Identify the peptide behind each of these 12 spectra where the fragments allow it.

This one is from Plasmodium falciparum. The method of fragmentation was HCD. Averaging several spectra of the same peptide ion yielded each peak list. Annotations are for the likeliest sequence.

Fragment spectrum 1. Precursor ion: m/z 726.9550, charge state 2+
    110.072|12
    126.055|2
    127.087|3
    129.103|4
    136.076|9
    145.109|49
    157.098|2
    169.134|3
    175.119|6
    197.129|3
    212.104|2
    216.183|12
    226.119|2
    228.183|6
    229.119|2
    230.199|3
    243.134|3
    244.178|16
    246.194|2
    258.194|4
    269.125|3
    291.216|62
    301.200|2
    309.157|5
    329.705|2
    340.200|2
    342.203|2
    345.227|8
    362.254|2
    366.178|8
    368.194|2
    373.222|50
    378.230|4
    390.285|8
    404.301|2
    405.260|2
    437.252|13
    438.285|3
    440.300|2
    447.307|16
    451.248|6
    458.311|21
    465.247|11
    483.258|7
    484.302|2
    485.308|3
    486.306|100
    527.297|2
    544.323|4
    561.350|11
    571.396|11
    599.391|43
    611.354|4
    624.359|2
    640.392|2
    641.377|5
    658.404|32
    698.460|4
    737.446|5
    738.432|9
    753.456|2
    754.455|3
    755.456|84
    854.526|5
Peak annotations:
- 129.103: GV-CO internal
- 145.109: cleaved tag
- 157.098: GV internal
- 169.134: VP-CO internal
- 197.129: VP internal
- 212.104: PN internal
- 216.183: a1
- 243.134: EL internal
- 244.178: b1
- 269.125: PNG internal
- 291.216: y1
- 309.157: PPN internal
- 329.705: y5++
- 345.227: a2
- 366.178: PPNG internal
- 368.194: PNGV internal
- 373.222: b2
- 378.230: y6++
- 390.285: y2
- 447.307: y3
- 458.311: a3
- 465.247: PPNGV internal
- 486.306: b3
- 544.323: y4-NH3
- 561.350: y4
- 571.396: a4
- 599.391: b4
- 641.377: y5-NH3
- 658.404: y5
- 698.460: b5
- 738.432: y6-NH3
- 755.456: y6
- 854.526: y7
Leading candidate: (itraq4)-VELLVPPNGVK(itraq4)
Chance of being right: 99%

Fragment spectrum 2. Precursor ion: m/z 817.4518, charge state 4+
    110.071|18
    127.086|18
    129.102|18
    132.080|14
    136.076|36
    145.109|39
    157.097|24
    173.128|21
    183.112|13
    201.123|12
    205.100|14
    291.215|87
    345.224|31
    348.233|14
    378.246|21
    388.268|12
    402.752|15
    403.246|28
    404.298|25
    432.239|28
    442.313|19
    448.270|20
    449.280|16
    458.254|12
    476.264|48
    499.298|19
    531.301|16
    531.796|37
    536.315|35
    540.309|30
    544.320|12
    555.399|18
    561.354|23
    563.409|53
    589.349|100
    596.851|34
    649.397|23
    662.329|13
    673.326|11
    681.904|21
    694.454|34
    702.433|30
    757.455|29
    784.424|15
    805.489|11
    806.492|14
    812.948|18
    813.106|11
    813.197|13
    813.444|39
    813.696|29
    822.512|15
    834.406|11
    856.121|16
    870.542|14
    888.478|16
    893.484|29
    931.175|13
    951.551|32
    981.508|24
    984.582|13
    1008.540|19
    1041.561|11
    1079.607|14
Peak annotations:
- 145.109: cleaved tag
- 291.215: y1
- 345.224: b2
- 403.246: y4-NH3++
- 448.270: a3
- 458.254: b3-H2O
- 476.264: b3
- 531.301: y6-H2O++
- 531.796: y6-NH3++
- 540.309: y6++
- 561.354: a4
- 563.409: y2
- 589.349: b4
- 596.851: y7++
- 681.904: y9++
- 694.454: y3
- 702.433: b5
- 805.489: y4-NH3
- 812.948: prec-H2O++++
- 813.106: y18+++
- 813.197: prec-NH3++++
- 813.444: prec-NH3++++ isotope
- 813.696: prec-NH3++++ 2nd isotope
- 822.512: y4
- 888.478: b14++
- 893.484: y20+++
- 931.175: y21+++
- 951.551: y5
- 981.508: b16++
- 1008.540: y23+++
- 1079.607: y6
Leading candidate: (itraq4)-VTMILQSPSFREELEGLIQEQMK(itraq4)K(itraq4)
Chance of being right: 99%

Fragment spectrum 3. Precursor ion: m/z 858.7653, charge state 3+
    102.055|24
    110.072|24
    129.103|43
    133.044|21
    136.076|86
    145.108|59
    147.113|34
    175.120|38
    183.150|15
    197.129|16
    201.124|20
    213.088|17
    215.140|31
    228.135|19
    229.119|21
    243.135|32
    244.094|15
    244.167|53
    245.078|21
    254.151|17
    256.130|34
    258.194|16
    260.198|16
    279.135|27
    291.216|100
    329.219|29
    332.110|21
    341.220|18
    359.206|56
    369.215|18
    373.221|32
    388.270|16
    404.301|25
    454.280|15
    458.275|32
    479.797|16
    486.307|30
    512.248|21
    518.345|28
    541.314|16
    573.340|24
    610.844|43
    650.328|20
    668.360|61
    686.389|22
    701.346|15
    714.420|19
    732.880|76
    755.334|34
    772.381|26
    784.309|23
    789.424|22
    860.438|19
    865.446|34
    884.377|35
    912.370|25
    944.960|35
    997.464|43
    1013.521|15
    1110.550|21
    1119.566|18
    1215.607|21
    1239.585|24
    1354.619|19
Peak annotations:
- 102.055: imm(E)
- 136.076: imm(Y)
- 145.108: cleaved tag
- 175.120: y1
- 359.206: b2
- 458.275: b3
- 479.797: b6++
- 512.248: y4
- 610.844: b8++
- 650.328: DK(itraq4)FD internal
- 668.360: b9++
- 686.389: b5
- 732.880: b10++
- 755.334: y6
- 789.424: b11++
- 884.377: y7
- 944.960: y14++
- 997.464: y8
- 1110.550: y9
- 1239.585: y10
- 1354.619: y11
Leading candidate: (itraq4)-VDVLDK(itraq4)FDDEILENEYSSR
Chance of being right: 99%

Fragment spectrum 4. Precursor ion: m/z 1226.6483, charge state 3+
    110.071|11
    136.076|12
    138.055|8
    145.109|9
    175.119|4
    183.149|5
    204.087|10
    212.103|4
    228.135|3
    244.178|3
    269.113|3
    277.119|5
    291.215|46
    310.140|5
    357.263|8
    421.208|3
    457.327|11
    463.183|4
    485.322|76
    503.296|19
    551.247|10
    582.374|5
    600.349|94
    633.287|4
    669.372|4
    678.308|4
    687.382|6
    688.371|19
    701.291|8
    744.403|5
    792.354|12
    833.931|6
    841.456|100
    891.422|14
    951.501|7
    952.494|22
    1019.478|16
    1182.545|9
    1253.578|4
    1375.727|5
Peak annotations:
- 136.076: imm(Y)
- 145.109: cleaved tag
- 228.135: VQ internal
- 244.178: b1
- 277.119: FE internal
- 291.215: y1
- 310.140: PPD internal
- 357.263: b2
- 421.208: PPPE internal
- 457.327: a3
- 463.183: DFEA internal
- 485.322: b3
- 503.296: y3
- 551.247: PGSPPD internal
- 582.374: b4
- 600.349: y4
- 669.372: y5-H2O
- 678.308: PPPEQE internal
- 687.382: y5
- 744.403: y6
- 841.456: y7
- 951.501: y8-H2O
- 952.494: y8-NH3
- 1375.727: b11
Leading candidate: (itraq4)-VLQPPPEQENVQYAGLDFEAILLQPGSPPDK(itraq4)
Chance of being right: 90%

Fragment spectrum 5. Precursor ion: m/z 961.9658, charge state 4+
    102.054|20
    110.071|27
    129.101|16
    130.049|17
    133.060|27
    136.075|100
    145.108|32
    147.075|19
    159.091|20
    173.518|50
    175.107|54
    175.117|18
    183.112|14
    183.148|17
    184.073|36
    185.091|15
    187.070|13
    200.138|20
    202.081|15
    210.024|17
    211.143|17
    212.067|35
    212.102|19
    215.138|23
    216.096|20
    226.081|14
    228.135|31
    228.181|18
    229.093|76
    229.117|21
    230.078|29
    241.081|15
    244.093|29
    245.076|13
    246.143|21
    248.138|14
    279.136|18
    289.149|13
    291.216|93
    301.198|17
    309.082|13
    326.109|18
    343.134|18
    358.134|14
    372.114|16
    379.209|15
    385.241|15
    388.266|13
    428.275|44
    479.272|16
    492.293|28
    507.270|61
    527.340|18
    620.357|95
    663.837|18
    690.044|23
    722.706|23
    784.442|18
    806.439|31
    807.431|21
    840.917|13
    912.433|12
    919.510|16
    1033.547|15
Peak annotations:
- 102.054: imm(E)
- 110.071: imm(H)
- 145.108: cleaved tag
- 159.091: imm(W)
- 291.216: y1
- 343.134: NNN internal
- 428.275: y2
- 479.272: a3
- 507.270: b3
- 527.340: y3
- 620.357: b4
- 784.442: y5
- 806.439: b5
- 807.431: b5 isotope
- 840.917: y13++
- 919.510: b6
- 1033.547: b7
Leading candidate: (itraq4)-TNFLWINNMNNTTNNNNNNNVNNNLEQVHK(itraq4)
Chance of being right: 90%

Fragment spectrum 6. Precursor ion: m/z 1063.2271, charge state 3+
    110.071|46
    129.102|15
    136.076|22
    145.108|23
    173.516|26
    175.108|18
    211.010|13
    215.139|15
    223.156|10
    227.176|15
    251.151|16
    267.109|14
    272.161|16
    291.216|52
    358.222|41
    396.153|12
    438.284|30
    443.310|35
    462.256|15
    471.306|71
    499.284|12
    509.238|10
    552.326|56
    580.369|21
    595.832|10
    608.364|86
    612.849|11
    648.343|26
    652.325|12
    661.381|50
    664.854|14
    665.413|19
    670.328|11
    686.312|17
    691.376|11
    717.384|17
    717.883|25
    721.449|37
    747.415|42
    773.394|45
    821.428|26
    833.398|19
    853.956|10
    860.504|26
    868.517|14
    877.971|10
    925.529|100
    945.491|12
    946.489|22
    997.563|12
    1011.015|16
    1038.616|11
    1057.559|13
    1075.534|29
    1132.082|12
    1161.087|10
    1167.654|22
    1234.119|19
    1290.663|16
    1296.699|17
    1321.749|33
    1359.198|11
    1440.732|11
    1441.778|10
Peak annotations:
- 110.071: imm(H)
- 136.076: imm(Y)
- 145.108: cleaved tag
- 223.156: IH-CO internal
- 251.151: IH internal
- 267.109: HE internal
- 291.216: y1
- 358.222: b2
- 396.153: HEE internal
- 438.284: y2
- 443.310: a3
- 471.306: b3
- 499.284: b7++
- 509.238: IHEE internal
- 552.326: y3
- 580.369: a4
- 608.364: b4
- 612.849: b9++
- 665.413: y4
- 717.384: y10++
- 717.883: y10++ isotope
- 721.449: b5
- 821.428: b13++
- 868.517: b6
- 877.971: b14++
- 925.529: y6
- 946.489: b15++
- 997.563: b7
- 1011.015: b16++
- 1038.616: y7
- 1057.559: prec-NH3+++
- 1075.534: b17++
- 1132.082: b18++
- 1167.654: y8
- 1234.119: y19++
- 1290.663: y20++
- 1296.699: y9
- 1359.198: y21++
- 1440.732: b23-NH3++
Leading candidate: (itraq4)-VNIHIFEINSSENIHEELPYINFK(itraq4)
Chance of being right: 99%

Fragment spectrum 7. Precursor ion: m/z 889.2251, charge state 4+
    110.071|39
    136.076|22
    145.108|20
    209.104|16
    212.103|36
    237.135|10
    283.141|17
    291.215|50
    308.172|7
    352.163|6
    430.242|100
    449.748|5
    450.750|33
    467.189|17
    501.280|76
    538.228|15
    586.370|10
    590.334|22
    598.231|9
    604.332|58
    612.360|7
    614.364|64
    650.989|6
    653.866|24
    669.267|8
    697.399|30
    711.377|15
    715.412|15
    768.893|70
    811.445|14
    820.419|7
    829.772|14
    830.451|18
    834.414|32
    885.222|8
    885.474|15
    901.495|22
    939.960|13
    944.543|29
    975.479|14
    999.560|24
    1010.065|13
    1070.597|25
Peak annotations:
- 110.071: imm(H)
- 145.108: cleaved tag
- 209.104: AH internal
- 212.103: PN internal
- 237.135: HV internal
- 283.141: PNA internal
- 308.172: VAH internal
- 352.163: HVD internal
- 430.242: b3
- 467.189: HVDD internal
- 501.280: b4
- 586.370: a5
- 604.332: b11++
- 614.364: b5
- 653.866: b12++
- 697.399: b6-H2O
- 711.377: b13++
- 715.412: b6
- 768.893: b14++
- 811.445: b7-H2O
- 834.414: b15++
- 885.474: y23+++
- 939.960: b17++
- 975.479: b18++
- 999.560: b9
- 1070.597: b10
Leading candidate: (itraq4)-VADALTNAVAHVDDMPNALSALSDLHAHK(itraq4)LR
Chance of being right: 90%

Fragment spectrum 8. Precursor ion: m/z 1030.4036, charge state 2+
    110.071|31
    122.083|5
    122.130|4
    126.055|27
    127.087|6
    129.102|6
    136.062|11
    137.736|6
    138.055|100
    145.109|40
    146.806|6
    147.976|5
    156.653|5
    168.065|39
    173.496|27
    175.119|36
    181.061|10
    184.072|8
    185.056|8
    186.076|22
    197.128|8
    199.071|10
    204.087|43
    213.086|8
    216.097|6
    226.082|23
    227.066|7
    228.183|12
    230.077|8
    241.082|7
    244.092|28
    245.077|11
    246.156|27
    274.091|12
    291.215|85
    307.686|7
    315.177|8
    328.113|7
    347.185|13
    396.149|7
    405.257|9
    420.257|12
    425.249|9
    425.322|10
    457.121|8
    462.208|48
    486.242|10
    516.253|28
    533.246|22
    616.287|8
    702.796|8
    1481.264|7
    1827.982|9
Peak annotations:
- 145.109: cleaved tag
- 175.119: y1
- 246.156: y2
- 315.177: y3-H3PO4
- 347.185: b1
- 462.208: b2
- 516.253: y5-H3PO4
- 533.246: b3
Leading candidate: (itraq4)-W(ox)DAPDDELDNDNSS(ph)AR
Chance of being right: 80%
Lower-ranked matches: (itraq4)-W(ox)DAPDDELDNDNS(ph)SAR, 10%

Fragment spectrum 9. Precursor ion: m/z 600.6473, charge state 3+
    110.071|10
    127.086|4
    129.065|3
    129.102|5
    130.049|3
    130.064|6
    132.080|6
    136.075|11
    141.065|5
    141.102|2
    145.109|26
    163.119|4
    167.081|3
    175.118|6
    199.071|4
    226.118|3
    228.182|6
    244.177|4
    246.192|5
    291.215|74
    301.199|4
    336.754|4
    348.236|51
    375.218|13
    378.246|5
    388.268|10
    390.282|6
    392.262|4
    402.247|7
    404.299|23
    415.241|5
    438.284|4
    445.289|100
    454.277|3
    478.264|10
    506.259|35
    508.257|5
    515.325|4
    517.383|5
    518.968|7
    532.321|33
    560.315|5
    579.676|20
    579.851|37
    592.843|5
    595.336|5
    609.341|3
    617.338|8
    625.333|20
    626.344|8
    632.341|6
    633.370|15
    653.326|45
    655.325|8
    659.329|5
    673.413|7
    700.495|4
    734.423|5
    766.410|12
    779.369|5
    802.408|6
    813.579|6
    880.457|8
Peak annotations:
- 129.065: GA internal
- 145.109: cleaved tag
- 244.177: b1
- 291.215: y1
- 348.236: y2
- 375.218: b2
- 445.289: y3
- 478.264: a3
- 506.259: b3
- 532.321: y4
- 625.333: a4
- 626.344: a4 isotope
- 633.370: y5
- 653.326: b4
- 734.423: y6
- 766.410: b5
- 880.457: b7
Leading candidate: (itraq4)-VMMFIGGADTTSPGK(itraq4)
Chance of being right: 99%

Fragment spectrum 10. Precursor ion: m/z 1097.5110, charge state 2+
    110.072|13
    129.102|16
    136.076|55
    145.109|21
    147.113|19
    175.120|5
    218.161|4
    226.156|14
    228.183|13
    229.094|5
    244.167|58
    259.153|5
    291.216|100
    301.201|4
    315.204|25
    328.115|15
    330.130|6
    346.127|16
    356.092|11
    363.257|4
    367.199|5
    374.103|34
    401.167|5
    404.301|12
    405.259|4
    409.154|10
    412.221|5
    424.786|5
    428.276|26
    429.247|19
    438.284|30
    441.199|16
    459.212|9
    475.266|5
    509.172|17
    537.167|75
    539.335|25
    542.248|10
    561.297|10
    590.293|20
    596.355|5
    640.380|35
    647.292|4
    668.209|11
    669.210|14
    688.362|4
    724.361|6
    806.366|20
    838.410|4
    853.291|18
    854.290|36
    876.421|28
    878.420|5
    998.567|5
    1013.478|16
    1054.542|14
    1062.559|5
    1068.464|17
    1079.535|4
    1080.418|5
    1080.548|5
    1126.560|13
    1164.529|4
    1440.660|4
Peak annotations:
- 110.072: imm(H)
- 145.109: cleaved tag
- 218.161: a1
- 291.216: y1
- 428.276: y2
- 475.266: b3
- 590.293: b4
- 688.362: y4
- 806.366: b6
- 876.421: y6
- 1013.478: y7
- 1068.464: b8
- 1126.560: y8
- 1164.529: b9-NH3
Leading candidate: (itraq4)-TTQDTDFDLHGMMEHK(itraq4)
Chance of being right: 99%

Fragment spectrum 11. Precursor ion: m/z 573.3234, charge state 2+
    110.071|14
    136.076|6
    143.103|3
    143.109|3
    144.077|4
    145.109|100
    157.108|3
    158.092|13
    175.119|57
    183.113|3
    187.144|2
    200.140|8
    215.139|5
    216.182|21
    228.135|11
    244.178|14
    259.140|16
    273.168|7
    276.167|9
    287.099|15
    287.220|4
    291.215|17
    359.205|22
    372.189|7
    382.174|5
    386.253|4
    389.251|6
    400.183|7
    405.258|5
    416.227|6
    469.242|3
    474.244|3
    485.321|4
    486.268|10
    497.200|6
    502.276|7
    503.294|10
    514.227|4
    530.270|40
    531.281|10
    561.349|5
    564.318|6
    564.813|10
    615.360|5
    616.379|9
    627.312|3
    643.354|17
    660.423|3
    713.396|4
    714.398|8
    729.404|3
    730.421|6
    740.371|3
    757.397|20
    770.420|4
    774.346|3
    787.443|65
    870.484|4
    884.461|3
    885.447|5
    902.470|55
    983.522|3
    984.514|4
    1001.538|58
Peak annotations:
- 145.109: cleaved tag
- 157.108: y1-H2O
- 158.092: y1-NH3
- 175.119: y1
- 187.144: LT-CO internal
- 200.140: NL-CO internal
- 215.139: LT internal
- 216.182: a1
- 228.135: NL internal
- 244.178: b1
- 259.140: y2-NH3
- 276.167: y2
- 287.099: DGN internal
- 359.205: b2
- 389.251: y3
- 400.183: DGNL internal
- 416.227: b3
- 486.268: y4-NH3
- 502.276: a4
- 503.294: y4
- 530.270: b4
- 531.281: b4 isotope
- 564.318: prec-H2O++
- 564.813: prec-NH3++
- 615.360: a5
- 616.379: y5
- 643.354: b5
- 713.396: y6-NH3
- 729.404: a6
- 730.421: y6
- 740.371: b6-NH3
- 757.397: b6
- 770.420: y7-NH3
- 787.443: y7
- 870.484: b7
- 884.461: y8-H2O
- 885.447: y8-NH3
- 902.470: y8
Leading candidate: (itraq4)-VDGNLNLTR
Chance of being right: 99%

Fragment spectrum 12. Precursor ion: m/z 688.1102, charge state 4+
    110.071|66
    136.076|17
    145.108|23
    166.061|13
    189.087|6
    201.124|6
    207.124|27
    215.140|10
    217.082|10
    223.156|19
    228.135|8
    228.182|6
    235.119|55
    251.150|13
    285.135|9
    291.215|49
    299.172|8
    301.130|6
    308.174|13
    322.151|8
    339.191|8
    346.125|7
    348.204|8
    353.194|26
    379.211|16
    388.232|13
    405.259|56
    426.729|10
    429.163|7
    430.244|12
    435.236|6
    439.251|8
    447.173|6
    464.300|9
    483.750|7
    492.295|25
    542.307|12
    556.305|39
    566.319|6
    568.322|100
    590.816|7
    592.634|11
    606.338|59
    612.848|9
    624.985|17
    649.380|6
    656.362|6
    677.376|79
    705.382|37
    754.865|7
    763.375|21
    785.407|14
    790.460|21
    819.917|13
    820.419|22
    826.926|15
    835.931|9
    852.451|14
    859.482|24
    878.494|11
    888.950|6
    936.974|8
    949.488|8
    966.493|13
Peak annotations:
- 110.071: imm(H)
- 136.076: imm(Y)
- 145.108: cleaved tag
- 189.087: SE-CO internal
- 201.124: LS internal
- 207.124: PH-CO internal
- 215.140: TL internal
- 217.082: SE internal
- 223.156: HI-CO internal
- 228.135: LN internal
- 235.119: PH internal
- 251.150: HI internal
- 285.135: FH internal
- 291.215: y1
- 299.172: ALN internal
- 301.130: HY internal
- 308.174: b1
- 322.151: SPH internal
- 346.125: SEE internal
- 348.204: PHI internal
- 353.194: y4++
- 379.211: b2
- 388.232: y2-NH3
- 405.259: y2
- 426.729: y5++
- 435.236: LSPH internal
- 447.173: SEET internal
- 464.300: a3
- 483.750: y6++
- 492.295: b3
- 556.305: b9++
- 568.322: y3
- 590.816: y8++
- 592.634: y13+++
- 606.338: b4
- 612.848: b10++
- 624.985: y14+++
- 649.380: a5
- 656.362: b11++
- 677.376: b5
- 705.382: y4
- 754.865: y11-NH3++
- 763.375: y11++
- 785.407: b13++
- 790.460: b6
- 819.917: y12++
- 820.419: y12++ isotope
- 826.926: b14-H2O++
- 835.931: b14++
- 852.451: y5
- 859.482: b7-H2O
- 936.974: y14++
- 949.488: b16++
- 966.493: y6
Leading candidate: (itraq4)-YALNALSPHISEETLNFHYNK(itraq4)
Chance of being right: 99%